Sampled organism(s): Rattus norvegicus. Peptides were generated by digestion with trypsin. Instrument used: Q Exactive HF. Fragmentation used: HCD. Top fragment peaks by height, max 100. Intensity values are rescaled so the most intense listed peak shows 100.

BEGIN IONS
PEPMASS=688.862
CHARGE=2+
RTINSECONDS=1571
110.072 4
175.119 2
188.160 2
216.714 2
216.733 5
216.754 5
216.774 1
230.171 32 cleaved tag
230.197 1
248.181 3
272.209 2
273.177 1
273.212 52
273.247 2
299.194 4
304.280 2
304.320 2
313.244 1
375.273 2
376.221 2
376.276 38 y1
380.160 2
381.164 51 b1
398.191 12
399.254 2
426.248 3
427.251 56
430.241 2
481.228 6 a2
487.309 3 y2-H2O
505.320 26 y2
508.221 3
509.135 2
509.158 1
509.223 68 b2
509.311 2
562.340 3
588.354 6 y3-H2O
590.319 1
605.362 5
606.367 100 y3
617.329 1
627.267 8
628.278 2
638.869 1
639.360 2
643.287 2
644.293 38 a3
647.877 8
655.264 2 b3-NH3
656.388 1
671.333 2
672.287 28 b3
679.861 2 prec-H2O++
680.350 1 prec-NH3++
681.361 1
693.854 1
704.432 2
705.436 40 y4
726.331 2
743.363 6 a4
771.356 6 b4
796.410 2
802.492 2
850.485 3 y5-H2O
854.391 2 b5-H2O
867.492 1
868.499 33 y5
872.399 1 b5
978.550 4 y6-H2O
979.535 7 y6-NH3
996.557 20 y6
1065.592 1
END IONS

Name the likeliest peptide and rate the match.
[+229.1629]-C[+47.9847]QYVTEK[+229.1629]
Confidence: very likely, 90%
Close rivals: none

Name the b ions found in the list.
b1, b2, b3, b4 and b5.

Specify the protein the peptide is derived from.
Fructose-bisphosphate aldolase A (Aldoa, P05065), residues 202 to 208 (not unique: other genes encoding it, 1).